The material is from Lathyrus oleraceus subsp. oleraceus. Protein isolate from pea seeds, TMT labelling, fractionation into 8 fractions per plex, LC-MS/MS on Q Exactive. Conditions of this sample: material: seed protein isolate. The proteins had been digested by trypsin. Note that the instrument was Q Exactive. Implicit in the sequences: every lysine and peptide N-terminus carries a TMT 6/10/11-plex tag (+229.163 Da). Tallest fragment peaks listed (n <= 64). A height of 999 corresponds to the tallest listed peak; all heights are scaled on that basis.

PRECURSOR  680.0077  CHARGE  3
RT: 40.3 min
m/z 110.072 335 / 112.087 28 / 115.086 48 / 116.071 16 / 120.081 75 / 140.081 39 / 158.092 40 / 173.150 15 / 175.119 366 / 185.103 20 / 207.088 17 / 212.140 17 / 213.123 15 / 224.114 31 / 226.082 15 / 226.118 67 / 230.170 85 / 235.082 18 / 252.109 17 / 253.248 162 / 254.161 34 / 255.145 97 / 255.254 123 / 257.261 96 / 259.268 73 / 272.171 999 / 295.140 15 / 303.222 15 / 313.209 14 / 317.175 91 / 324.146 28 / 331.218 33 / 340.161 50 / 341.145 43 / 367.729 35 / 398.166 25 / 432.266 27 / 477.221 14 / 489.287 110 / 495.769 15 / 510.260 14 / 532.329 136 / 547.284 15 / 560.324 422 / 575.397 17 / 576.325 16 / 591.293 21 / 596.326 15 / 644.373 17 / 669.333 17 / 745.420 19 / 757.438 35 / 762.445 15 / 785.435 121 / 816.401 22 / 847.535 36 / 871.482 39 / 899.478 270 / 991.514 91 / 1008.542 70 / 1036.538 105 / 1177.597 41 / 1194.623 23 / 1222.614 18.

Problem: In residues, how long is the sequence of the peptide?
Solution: It contains 17 residues.

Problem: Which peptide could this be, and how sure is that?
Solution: TTGAPQNHWFGPAGDPR
How sure: 0.99

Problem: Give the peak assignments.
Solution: 175.12 (y1), 272.17 (y2), 669.33 (y7), 816.40 (y8), 331.22 (b1), 432.27 (b2), 489.29 (b3), 560.32 (b4), 785.44 (b6), 899.48 (b7), 1036.54 (b8), 1222.61 (b9), 158.09 (y1-NH3), 254.16 (y2-H2O), 255.15 (y2-NH3), 510.26 (b8-NH3^2+), 303.22 (a1), 532.33 (a4), 757.44 (a6), 871.48 (a7), 1008.54 (a8), 1194.62 (a9), 224.11 (internal NH-CO), 226.12 (internal PQ), 252.11 (internal NH), 324.15 (internal HW), 340.16 (internal PQN), 341.15 (internal PAGD), 477.22 (internal PQNH), 110.07 (immonium H), 112.09 (immonium R-NH3), 120.08 (immonium F), 230.17 (tag ion)

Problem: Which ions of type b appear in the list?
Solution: b1, b2, b3, b4, b6, b7, b8 and b9.